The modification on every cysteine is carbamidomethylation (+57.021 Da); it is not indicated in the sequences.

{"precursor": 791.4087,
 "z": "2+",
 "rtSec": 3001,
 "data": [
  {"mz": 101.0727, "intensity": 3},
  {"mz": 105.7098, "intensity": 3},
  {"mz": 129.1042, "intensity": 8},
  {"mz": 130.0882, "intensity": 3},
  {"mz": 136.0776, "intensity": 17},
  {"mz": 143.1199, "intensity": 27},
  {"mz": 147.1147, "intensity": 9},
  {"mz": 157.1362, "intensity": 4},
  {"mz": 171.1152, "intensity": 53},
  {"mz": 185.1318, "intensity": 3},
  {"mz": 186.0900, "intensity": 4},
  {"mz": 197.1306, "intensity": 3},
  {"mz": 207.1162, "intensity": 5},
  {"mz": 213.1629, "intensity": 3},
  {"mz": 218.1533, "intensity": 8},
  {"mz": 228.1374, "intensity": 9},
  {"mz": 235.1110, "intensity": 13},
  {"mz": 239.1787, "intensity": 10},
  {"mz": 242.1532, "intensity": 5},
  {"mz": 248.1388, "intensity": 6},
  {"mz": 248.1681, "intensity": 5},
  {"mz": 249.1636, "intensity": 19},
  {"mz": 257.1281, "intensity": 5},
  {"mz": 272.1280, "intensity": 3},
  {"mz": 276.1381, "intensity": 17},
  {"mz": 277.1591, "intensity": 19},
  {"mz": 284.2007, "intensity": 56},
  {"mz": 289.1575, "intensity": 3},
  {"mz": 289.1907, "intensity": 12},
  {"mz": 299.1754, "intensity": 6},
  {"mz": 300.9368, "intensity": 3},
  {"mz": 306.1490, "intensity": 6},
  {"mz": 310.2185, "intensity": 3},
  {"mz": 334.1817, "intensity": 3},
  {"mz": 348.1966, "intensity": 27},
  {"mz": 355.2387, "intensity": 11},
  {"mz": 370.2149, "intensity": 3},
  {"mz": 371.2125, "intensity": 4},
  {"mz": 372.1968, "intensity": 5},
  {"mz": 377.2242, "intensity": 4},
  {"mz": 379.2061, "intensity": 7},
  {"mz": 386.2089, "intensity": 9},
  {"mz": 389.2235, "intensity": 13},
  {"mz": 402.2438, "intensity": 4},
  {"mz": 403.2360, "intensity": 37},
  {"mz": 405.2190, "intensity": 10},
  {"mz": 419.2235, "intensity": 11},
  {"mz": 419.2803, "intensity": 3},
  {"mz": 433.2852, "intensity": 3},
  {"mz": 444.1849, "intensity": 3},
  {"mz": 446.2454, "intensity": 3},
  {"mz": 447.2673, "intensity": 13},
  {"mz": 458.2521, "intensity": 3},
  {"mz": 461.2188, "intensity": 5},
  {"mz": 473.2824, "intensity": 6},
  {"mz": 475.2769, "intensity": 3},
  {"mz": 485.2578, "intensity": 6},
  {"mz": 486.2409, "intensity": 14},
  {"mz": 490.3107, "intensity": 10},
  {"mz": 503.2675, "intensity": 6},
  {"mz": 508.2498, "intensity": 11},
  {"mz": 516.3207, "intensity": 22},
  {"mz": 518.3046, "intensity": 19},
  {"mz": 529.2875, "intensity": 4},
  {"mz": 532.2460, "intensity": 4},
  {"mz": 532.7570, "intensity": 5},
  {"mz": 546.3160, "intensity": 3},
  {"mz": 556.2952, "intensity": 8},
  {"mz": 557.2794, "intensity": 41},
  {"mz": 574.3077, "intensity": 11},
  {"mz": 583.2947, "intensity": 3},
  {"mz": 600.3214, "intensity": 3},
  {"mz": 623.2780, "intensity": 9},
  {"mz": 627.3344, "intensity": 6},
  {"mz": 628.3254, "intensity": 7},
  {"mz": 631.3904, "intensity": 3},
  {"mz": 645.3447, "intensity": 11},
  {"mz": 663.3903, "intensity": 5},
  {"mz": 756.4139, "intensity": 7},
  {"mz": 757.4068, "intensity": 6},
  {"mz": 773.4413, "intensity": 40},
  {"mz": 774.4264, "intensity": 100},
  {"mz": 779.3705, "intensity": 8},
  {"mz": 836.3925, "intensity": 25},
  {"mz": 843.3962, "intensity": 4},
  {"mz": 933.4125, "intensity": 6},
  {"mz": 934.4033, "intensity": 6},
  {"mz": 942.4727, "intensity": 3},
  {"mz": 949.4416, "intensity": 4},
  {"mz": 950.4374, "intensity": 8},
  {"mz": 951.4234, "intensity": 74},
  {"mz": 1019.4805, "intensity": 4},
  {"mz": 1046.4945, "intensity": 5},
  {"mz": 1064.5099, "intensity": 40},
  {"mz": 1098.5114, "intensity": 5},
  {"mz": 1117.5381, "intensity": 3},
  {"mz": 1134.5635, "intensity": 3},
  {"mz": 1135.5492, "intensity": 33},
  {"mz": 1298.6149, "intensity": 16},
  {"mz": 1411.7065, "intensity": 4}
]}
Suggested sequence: AVLYAIN(+0.98)GGVDEMTK
P(correct): 0.99
Share of listed intensity explained: 43%
Cleavages seen: 11 of 14
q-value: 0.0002
Neutral mass: 1580.803 Da
Order taken from the database: A1-V2, G9-V10, M13-T14
Fragment assignments:
951.4234  y9
284.2007  b3
171.1152  b2
1064.5099  y10
1135.5492  y11
143.1199  a2
348.1966  int LYA
836.3925  y8
518.3046  b5
136.0776  immonium Y
1298.6149  y12
447.2673  b4
508.2498  y4
490.3107  a5
623.2780  y5
147.1147  y1
129.1042  y1-H2O
779.3705  y7
379.2061  y3
933.4125  y9-H2O
934.4033  y9-NH3
1046.4945  y10-H2O
532.7570  y10^2
1411.7065  y13
130.0882  y1-NH3
1117.5381  y11-H2O
272.1280  int GVD
631.3904  b6

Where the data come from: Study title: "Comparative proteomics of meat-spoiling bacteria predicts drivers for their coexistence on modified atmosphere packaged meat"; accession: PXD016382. Sample conditions: material: bacterial cells; medium: meat simulation medium; time: exponential growth phase. The digest was prepared with trypsin. Mass spectrometer: Q Exactive HF-X. Fragmentation method: HCD.